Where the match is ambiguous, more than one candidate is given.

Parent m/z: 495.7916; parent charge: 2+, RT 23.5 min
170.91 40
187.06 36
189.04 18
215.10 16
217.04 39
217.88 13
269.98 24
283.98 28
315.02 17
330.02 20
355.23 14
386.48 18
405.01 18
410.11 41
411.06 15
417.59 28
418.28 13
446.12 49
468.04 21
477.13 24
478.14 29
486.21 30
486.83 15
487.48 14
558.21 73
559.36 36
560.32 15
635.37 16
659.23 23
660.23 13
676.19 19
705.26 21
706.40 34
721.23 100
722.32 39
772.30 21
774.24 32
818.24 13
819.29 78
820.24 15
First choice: VGIYSRPAK [confident, 99%]
Elemental formula: C45H75N13O12
Theoretical neutral mass: 989.5658 Da
Precursor mass error: +2.9 ppm
Taxon: Escherichia coli
Annotation:
269.98 b3
315.02 y3
417.59 y7^2+
446.12 y8^2+
486.83 parent-H2O^2+
558.21 y5
559.36 y5 isotope
659.23 b6-NH3
660.23 b6-NH3 isotope
676.19 b6
721.23 y6
722.32 y6 isotope

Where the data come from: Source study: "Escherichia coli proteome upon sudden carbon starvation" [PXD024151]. The sample originates from Escherichia coli. Experimental condition: material: cells. Protease: trypsin. The peptide ions were fragmented by CID; the mass spectrometer was LTQ Orbitrap Elite. Fragment m/z values are accurate only to about 0.5.